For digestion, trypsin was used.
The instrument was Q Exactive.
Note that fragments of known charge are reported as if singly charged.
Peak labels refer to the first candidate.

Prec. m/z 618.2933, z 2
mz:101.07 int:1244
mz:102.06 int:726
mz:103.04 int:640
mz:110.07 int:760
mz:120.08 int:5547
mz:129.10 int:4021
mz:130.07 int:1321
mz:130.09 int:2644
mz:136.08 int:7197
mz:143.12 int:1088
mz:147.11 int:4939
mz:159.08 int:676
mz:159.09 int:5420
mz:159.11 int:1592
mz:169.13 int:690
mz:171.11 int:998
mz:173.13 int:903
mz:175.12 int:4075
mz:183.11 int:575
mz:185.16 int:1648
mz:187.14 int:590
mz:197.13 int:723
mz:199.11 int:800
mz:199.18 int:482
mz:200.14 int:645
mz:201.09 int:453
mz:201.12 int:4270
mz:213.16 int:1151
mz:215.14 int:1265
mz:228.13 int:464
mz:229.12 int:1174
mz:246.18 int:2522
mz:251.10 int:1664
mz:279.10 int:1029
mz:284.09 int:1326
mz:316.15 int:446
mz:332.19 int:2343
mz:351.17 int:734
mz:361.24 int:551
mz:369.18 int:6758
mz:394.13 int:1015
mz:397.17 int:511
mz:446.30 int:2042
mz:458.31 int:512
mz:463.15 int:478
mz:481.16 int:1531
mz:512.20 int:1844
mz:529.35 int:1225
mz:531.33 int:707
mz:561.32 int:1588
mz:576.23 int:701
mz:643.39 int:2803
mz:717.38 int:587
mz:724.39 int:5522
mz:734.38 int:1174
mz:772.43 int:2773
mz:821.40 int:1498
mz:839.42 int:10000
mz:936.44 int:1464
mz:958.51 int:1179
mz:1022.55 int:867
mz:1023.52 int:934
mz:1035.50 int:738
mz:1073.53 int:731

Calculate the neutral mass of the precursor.
From (m/z − 1.00728) × 2 we get 1234.572 Da.

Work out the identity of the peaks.
mz,ion
101.07,imm Q
129.10,y1-H2O
130.09,y1-NH3
136.08,imm Y
147.11,y1
246.18,y2
284.09,b3
316.15,internal DSI
369.18,a4
394.13,internal DYD
397.17,b4
446.30,y4
481.16,internal DYDS
512.20,b5
561.32,y5
724.39,y6
821.40,y7-H2O
839.42,y7

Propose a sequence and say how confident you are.
- [-17.0265]-QGDIDYDSIVK: very high

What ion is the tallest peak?
m/z 839.42 is assigned as y7, that is, the last 7 residues (DYDSIVK), charge 1+.